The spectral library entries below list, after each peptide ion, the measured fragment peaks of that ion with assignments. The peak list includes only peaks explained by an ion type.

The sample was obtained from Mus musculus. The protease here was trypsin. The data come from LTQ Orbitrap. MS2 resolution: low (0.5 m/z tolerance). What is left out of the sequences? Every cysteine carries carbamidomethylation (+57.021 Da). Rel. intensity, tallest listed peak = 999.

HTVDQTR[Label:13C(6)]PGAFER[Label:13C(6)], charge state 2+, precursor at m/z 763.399
239.2 28 b2
435.1 105 b4-18
453.2 106 b4
528.5 377 y4 or y9-18^2+
537.5 644 y9^2+
594.8 45 y10^2+
682.3 435 y6
683.4 78 y6 M+1
754.3 999 parent-18^2+
1055.5 63 y9-18
1056.6 108 y9-17
1073.6 222 y9
1074.7 55 y9 M+1
1171.6 31 y10-17
1270.6 40 y11-17
1327.6 59 b12-18
1345.7 242 b12
1346.7 126 b12 M+1
Confidence: 0.99

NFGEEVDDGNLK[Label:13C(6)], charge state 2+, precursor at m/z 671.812
234.1 196 a2
262.1 166 b2
319.1 43 b3
430.2 54 b4-18
431.1 54 b4-17
437.5 124 y4
448.2 106 b4
552.4 150 y5
560.3 64 b5-17
577.3 98 b5
614.9 179 y11^2+
659.4 83 b6-17
660.4 42 b6-17 M+1
663.0 999 parent-18^2+
766.4 325 y7
791.3 106 b7
895.4 562 y8
1024.6 156 y9
1063.5 88 y10-18
1081.7 860 y10
1190.4 79 b11
Confidence: 0.99

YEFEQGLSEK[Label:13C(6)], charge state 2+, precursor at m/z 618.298
265.1 126 a2
293.1 256 b2
369.4 157 y3
440.3 38 b3
472.3 84 y8^2+
482.3 19 y4
539.5 161 y5
569.3 51 b4
609.4 266 parent-18^2+
667.4 150 y6
796.4 170 y7
925.5 29 y8-18
943.4 999 y8
954.4 31 b8
Confidence: 0.99

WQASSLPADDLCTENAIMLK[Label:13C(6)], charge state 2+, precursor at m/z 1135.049
397.3 21 y3
645.4 26 a6
655.4 51 b6-18
673.3 70 b6
695.4 32 y6
798.9 31 y14^2+
956.5 21 b9
978.0 41 y18^2+
1085.6 56 y9
1198.6 52 y10
1313.7 82 y11
1499.6 22 y13
1596.7 999 y14
1709.8 91 y15
1796.9 52 y16
1855.7 24 b17-17
1872.7 41 b17
1883.8 77 y17
1955.1 61 y18
Confidence: 0.99